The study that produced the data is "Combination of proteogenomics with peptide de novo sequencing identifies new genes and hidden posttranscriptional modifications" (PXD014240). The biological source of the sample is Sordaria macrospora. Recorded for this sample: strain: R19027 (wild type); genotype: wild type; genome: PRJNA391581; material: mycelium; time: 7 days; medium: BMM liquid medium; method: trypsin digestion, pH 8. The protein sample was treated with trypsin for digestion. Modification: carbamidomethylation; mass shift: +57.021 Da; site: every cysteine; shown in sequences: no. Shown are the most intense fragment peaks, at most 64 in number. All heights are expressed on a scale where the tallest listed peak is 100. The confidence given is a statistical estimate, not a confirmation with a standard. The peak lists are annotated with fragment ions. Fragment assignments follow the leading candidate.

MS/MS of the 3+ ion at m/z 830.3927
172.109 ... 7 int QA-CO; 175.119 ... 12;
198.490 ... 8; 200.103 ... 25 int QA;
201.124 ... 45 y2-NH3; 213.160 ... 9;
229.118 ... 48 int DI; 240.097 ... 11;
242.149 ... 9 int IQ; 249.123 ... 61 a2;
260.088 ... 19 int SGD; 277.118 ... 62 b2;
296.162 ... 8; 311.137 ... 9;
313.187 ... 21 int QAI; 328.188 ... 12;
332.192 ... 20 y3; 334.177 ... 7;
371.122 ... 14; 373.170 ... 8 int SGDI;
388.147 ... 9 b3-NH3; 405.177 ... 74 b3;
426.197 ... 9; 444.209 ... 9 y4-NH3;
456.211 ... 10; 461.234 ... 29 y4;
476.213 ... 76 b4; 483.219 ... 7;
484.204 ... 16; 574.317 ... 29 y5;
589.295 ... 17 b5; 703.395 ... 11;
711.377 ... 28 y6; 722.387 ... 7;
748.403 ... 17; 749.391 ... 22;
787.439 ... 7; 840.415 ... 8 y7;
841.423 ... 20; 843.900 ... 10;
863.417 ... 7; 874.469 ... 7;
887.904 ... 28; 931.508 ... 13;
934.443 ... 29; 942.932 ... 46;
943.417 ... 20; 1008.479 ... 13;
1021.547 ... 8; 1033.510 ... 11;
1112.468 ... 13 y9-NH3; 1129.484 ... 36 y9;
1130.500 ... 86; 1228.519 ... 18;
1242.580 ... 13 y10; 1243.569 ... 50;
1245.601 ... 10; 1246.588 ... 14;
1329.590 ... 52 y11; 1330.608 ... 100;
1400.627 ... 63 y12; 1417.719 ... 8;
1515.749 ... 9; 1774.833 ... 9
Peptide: FEQAIQSGDIASICEEHIENAK
Probability correct: 99%
Calculated monoisotopic mass: 2488.1540 Da
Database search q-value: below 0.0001
From protein: Protein transport protein SEC31 (SMACR_06728, A0A8S8ZL78)
Residues: 402-423
Taxon: Sordaria macrospora
Precursor neutral mass: 2488.156 Da